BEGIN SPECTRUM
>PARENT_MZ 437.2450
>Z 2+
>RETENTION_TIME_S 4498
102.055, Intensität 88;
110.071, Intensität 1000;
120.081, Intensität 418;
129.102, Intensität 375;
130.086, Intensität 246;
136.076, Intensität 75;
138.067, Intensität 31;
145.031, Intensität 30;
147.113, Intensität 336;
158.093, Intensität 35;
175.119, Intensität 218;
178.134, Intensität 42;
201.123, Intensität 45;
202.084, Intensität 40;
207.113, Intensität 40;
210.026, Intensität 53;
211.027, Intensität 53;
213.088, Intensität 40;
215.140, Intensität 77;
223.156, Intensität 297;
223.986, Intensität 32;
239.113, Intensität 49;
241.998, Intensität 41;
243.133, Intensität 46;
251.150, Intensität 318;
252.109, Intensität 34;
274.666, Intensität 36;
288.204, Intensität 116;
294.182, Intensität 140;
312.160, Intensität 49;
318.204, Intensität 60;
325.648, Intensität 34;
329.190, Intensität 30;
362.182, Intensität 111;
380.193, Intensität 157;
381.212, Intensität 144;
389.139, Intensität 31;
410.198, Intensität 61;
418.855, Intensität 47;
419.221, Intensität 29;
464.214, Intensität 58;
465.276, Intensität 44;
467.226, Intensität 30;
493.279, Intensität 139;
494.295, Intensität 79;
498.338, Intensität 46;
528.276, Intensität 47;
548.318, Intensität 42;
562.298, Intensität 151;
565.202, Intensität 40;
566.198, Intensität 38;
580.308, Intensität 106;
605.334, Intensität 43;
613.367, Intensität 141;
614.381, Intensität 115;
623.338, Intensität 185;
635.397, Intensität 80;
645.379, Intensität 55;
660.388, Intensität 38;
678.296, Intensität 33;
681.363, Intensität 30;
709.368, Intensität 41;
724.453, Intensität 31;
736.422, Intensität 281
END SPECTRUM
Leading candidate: HLEISFK [99%]
Precursor mass error: -0.2 ppm; Matched intensity: 69%; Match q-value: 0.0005; Neutral mass: 872.475 Da; Order not shown by the fragments: none
Fragment matches:
147.113 → y1
294.182 → y2
381.212 → y3
494.295 → y4
623.338 → y5
736.422 → y6
251.150 → b2
380.193 → b3
493.279 → b4
580.308 → b5
129.102 → y1-H2O
130.086 → y1-NH3
605.334 → y5-H2O
362.182 → b3-H2O
562.298 → b5-H2O
709.368 → b6-H2O
223.156 → a2
201.123 → internal-IS
215.140 → internal-LE-CO
243.133 → internal-LE
102.055 → E immonium
110.071 → H immonium
120.081 → F immonium

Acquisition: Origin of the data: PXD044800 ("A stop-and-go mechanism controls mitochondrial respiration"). The material is from Saccharomyces cerevisiae. Mitochondria solubilised in digitonin for blue-native PAGE slices, or in Laemmli buffer for SDS-PAGE sections; in-gel tryptic digestion; nano-LC C18 reversed phase; Orbitrap Exploris 480, positive mode, data-dependent HCD MS/MS, label-free. Digested with trypsin. The instrument in this experiment was Orbitrap Exploris 480.